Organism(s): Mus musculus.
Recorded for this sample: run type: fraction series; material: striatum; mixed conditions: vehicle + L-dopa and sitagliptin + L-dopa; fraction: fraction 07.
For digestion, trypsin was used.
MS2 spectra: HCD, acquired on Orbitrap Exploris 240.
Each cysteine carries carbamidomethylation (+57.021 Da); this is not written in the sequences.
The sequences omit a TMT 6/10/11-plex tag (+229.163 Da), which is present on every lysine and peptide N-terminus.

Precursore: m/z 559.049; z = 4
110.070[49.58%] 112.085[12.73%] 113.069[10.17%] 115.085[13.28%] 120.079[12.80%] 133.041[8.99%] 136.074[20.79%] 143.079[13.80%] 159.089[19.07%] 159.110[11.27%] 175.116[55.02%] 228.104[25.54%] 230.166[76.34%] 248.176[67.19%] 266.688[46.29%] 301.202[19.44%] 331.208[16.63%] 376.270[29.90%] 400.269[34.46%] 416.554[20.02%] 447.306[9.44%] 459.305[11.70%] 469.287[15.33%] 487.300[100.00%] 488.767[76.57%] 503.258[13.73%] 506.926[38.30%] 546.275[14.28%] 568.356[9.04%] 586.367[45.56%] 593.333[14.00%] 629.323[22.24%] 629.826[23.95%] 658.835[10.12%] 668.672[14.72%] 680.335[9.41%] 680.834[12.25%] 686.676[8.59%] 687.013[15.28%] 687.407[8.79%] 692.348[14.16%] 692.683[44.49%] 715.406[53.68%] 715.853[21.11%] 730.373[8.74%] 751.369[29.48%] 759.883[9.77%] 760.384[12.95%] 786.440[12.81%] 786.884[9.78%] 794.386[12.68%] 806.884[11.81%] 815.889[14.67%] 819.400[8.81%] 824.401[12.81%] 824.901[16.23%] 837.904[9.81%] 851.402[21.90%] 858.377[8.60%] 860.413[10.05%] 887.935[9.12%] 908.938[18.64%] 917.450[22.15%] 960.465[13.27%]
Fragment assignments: 175.116 -> y(1), 266.688 -> y(2)++, 331.208 -> y(3)++, 488.767 -> y(5)++, 546.275 -> y(6)++, 416.554 -> y(7)+++, 759.883 -> y(10)++, 506.926 -> y(10)+++, 824.401 -> y(11)++, 917.450 -> y(13)++, 301.202 -> b(1), 400.269 -> b(2), 487.300 -> b(3), 586.367 -> b(4), 715.406 -> b(5), 786.440 -> b(6), 629.323 -> b(10)++, 786.884 -> b(12)++, 851.402 -> b(13)++, 680.335 -> y(8)-NH3++, 715.853 -> y(9)-NH3++, 751.369 -> y(10)-NH3++, 815.889 -> y(11)-NH3++, 908.938 -> y(13)-NH3++, 469.287 -> b(3)-H2O, 568.356 -> b(4)-H2O, 459.305 -> a(3), 115.085 -> int AA-CO, 143.079 -> int AA, 112.085 -> imm R-NH3, 159.089 -> imm W, 230.166 -> whole tag, 629.826 -> b(10)++ isotope, 680.834 -> y(8)-NH3++ isotope, 760.384 -> y(10)++ isotope, 824.901 -> y(11)++ isotope
Rank 1: AVSVEAAERDWEEKR
Reliability: secure
PTMs: only the fixed ones
Formula: C91[13C]8H159N25[15N]2O31
Cleavages seen: 12 of 14
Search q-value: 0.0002
From protein: SRC kinase signaling inhibitor 1 (Srcin1, Q9QWI6)
Location: 972-986
Organism: Mus musculus
Precursor neutral mass: 2232.167 Da